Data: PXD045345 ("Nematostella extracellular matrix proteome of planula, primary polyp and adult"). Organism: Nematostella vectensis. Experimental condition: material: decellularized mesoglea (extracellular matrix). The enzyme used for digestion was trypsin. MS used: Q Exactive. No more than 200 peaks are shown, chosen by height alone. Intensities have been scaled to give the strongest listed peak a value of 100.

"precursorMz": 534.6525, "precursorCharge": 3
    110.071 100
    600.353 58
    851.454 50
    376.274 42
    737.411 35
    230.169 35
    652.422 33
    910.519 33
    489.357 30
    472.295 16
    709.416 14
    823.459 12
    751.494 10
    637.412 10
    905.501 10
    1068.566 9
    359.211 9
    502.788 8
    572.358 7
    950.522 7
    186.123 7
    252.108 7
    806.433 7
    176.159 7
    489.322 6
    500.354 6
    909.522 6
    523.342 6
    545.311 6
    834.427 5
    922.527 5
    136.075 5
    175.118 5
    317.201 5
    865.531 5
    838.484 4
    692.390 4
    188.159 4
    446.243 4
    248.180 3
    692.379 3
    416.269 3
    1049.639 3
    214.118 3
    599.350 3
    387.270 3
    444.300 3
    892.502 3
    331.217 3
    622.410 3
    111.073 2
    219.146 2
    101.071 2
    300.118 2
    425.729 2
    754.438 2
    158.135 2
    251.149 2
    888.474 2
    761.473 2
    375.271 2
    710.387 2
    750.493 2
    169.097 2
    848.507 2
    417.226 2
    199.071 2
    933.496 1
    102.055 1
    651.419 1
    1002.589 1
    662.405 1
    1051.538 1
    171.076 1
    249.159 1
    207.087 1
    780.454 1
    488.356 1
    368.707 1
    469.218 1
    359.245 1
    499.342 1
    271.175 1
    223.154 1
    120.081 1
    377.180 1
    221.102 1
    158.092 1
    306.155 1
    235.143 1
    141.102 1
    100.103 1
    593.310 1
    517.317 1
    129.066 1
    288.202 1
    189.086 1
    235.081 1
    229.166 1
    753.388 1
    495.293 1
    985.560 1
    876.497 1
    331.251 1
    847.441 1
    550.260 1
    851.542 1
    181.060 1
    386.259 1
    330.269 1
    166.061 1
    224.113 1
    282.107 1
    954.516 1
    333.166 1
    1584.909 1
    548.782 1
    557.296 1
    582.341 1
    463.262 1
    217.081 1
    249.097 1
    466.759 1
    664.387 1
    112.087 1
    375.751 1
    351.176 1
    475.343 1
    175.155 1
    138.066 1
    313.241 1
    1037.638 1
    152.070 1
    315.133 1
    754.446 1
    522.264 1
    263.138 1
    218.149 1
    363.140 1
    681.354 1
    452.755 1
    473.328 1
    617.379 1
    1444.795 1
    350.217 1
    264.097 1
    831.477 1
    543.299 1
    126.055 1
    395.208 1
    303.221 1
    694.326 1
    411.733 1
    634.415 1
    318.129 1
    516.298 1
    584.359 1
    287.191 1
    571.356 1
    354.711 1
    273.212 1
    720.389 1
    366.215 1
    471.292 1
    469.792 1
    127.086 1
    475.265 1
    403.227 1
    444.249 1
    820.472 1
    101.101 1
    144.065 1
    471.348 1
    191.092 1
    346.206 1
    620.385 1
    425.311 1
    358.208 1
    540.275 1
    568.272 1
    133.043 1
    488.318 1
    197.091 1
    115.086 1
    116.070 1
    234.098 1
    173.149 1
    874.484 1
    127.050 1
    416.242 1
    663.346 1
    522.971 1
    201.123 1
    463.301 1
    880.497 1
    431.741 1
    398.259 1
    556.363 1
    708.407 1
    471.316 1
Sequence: [TMT6plex]-ELQHNVYIK[TMT6plex], near certain
Explained intensity: 66%; Cleavages seen: 8 of 8; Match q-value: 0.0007; Order not fixed by the main ion series: none
Fragment annotation:
| m/z | ion |
|---|---|
| 101.071 | imm Q |
| 102.055 | imm E |
| 110.071 | imm H |
| 111.073 | imm H isotope |
| 136.075 | imm Y |
| 186.123 | int. NV-CO |
| 214.118 | int. NV |
| 224.113 | int. HN-CO |
| 230.169 | intact tag |
| 235.143 | int. VY-CO |
| 252.108 | int. HN |
| 263.138 | int. VY |
| 331.217 | a1 |
| 351.176 | int. HNV |
| 359.211 | b1 |
| 359.245 | y1-NH3 |
| 376.274 | y1 |
| 377.180 | int. NVY |
| 417.226 | b5-H2O(2+) |
| 444.300 | a2 |
| 466.759 | b6-H2O(2+) |
| 471.348 | y2-H2O |
| 472.295 | b2 |
| 489.357 | y2 |
| 548.782 | b7-NH3(2+) |
| 557.296 | b7(2+) |
| 572.358 | a3 |
| 582.341 | b3-H2O |
| 600.353 | b3 |
| 652.422 | y3 |
| 709.416 | a4 |
| 720.389 | b4-NH3 |
| 737.411 | b4 |
| 751.494 | y4 |
| 823.459 | a5 |
| 834.427 | b5-NH3 |
| 848.507 | y5-NH3 |
| 851.454 | b5 |
| 865.531 | y5 |
| 922.527 | a6 |
| 933.496 | b6-NH3 |
| 950.522 | b6 |
| 985.560 | y6-NH3 |
| 1002.589 | y6 |